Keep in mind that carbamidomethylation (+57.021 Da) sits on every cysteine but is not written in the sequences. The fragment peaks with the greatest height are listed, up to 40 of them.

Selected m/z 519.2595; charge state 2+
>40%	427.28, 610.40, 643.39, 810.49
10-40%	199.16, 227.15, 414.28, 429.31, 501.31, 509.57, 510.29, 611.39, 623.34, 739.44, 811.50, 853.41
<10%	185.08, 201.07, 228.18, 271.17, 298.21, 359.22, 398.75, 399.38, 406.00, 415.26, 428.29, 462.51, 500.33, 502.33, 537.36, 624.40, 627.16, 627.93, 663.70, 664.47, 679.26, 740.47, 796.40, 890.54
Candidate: NLADSPQHR
Chance of being right: 0.90
PTMs: none; Chemical formula: C42H68N16O15; Calculated mass: 1036.5050 Da; Error: -0.5 ppm; Share of listed intensity explained: 33%; From protein: Armadillo repeat-containing protein 5 (Armc5, Q5PQP9); Location: 218-226; Species: Rattus norvegicus; Observed mass: 1036.504 Da; Order taken from the database: P6-R9
Labelled peaks:
mz,ion
537.36,y4
739.44,y6
810.49,y7
406.00,y7 2+
462.51,y8 2+
414.28,b4
501.31,b5
271.17,a3
510.29,precursor-H2O 2+
415.26,b4 M+1
502.33,b5 M+1
740.47,y6 M+1
811.50,y7 M+1

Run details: The specimen is from Rattus norvegicus. Conditions of this sample: strain: Brown Norway; material: retina. The sample was digested using trypsin. Instrument of acquisition: LTQ Orbitrap Velos. Fragments were measured at unit resolution, so match them within 0.5 m/z.